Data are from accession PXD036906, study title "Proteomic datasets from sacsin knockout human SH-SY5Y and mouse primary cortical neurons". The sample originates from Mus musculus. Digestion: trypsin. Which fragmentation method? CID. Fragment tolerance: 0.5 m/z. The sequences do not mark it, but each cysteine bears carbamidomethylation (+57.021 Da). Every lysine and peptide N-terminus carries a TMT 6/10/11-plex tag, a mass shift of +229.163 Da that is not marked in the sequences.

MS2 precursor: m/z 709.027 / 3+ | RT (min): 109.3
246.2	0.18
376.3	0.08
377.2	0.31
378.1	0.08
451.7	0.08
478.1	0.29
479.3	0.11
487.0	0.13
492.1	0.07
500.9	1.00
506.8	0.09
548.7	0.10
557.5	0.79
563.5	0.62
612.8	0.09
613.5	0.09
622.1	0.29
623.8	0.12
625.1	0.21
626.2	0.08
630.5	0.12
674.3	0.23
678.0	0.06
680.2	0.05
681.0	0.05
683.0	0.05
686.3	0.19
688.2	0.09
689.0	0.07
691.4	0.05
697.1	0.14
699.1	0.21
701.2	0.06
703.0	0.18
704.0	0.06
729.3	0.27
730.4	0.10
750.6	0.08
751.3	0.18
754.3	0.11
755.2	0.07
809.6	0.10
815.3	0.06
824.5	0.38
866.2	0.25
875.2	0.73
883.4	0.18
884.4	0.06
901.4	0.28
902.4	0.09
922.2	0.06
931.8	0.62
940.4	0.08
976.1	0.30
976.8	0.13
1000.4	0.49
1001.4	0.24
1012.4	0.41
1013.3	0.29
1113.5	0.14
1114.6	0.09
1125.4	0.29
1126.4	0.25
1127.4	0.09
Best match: TLADVN(deam)GVIEEEFTMAR (0.95)
Formula: C89[13C]4H150N21[15N]O32S | Calculated mass: 2124.0612 Da | Bond coverage: 11 of 16 | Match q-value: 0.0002 | Neutral mass: 2124.059 Da | Order taken from the database: T1-V5, N6-G7
What each peak is:
246.2	0.18 ?
376.3	0.08 ?
377.2	0.31 y3
378.1	0.08 y3+i
451.7	0.08 ?
478.1	0.29 y4
479.3	0.11 y4+i
487.0	0.13 ?
492.1	0.07 ?
500.9	1.00 b8^2
506.8	0.09 y8^2
548.7	0.10 ?
557.5	0.79 b9^2
563.5	0.62 y9^2
612.8	0.09 y10^2 or b10-H2O^2
613.5	0.09 ?
622.1	0.29 b10^2
623.8	0.12 ?
625.1	0.21 y5
626.2	0.08 y5+i
630.5	0.12 ?
674.3	0.23 ?
678.0	0.06 ?
680.2	0.05 ?
681.0	0.05 ?
683.0	0.05 ?
686.3	0.19 b11^2
688.2	0.09 ?
689.0	0.07 ?
691.4	0.05 ?
697.1	0.14 ?
699.1	0.21 y12^2
701.2	0.06 ?
703.0	0.18 p-H2O^3
704.0	0.06 ?
729.3	0.27 b5
730.4	0.10 b5+i
750.6	0.08 ?
751.3	0.18 b12^2
754.3	0.11 y6
755.2	0.07 y6+i
809.6	0.10 ?
815.3	0.06 b13-H2O^2
824.5	0.38 b13^2
866.2	0.25 ?
875.2	0.73 b14^2
883.4	0.18 y7 or b7-H2O
884.4	0.06 ?
901.4	0.28 b7
902.4	0.09 b7+i
922.2	0.06 ?
931.8	0.62 ?
940.4	0.08 b15^2
976.1	0.30 b16^2
976.8	0.13 ?
1000.4	0.49 b8
1001.4	0.24 b8+i
1012.4	0.41 y8
1013.3	0.29 y8+i
1113.5	0.14 b9
1114.6	0.09 b9+i
1125.4	0.29 y9
1126.4	0.25 y9+i
1127.4	0.09 ?